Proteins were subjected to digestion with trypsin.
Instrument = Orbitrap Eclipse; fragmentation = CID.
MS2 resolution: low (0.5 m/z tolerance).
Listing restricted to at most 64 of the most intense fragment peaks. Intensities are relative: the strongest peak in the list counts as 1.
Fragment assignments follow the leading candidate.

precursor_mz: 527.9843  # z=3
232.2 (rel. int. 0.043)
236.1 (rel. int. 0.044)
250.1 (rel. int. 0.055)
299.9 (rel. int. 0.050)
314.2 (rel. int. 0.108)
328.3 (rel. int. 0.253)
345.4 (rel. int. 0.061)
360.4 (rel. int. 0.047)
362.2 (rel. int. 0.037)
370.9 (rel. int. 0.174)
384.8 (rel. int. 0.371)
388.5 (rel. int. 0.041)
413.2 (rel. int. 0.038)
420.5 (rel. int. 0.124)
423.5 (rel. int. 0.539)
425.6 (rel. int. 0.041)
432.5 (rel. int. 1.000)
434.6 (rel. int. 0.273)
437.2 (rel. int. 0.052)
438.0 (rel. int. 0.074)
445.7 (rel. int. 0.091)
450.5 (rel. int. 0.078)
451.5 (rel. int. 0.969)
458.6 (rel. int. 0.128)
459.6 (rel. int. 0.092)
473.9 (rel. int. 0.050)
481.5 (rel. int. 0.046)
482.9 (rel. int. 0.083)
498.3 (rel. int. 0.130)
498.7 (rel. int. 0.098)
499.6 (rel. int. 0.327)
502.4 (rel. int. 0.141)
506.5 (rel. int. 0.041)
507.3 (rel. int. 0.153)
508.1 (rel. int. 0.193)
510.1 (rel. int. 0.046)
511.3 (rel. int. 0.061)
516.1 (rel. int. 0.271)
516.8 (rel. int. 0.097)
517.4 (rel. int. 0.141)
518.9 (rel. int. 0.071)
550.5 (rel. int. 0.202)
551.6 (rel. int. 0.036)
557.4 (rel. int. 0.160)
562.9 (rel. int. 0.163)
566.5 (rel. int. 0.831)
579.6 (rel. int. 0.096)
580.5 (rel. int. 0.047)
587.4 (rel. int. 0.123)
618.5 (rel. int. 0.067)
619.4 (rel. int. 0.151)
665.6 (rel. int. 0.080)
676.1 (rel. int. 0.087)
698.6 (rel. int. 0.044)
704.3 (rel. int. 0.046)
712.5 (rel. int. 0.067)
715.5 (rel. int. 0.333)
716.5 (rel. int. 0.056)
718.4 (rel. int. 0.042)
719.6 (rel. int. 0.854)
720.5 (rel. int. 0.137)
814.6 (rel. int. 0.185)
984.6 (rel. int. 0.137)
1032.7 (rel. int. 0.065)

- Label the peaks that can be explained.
  232.2 = y(2) +GR, 345.4 = y(3) +L, 458.6 = y(4) +L, 587.4 = y(5) +E, 715.5 = y(6) +Q, 814.6 = y(7) +V, 984.6 = y(9) +GL, 362.2 = b(1) +(+304.21)-G, 499.6 = b(2) +H, 299.9 = b(3) 2+ +V, 384.8 = b(5) 2+ +GL, 434.6 = b(6) 2+ +V, 498.3 = b(7) 2+ +Q, 562.9 = b(8) 2+ +E, 619.4 = b(9) 2+ +L, 676.1 = b(10) 2+ +L, 328.3 = y(3)-NH3 or b(4) 2+, 716.5 = y(6) isotope

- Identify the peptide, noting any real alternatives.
  (+304.21)-GHVGLVQELLGR (99%)

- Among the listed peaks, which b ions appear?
  b1, b2, b3, b5, b6, b7, b8, b9 and b10.

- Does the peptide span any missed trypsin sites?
  None.

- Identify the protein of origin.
  Ankyrin-2 (Ank2, Q8C8R3), residues 75 to 86.

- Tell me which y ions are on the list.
  y2, y3, y4, y5, y6, y7 and y9.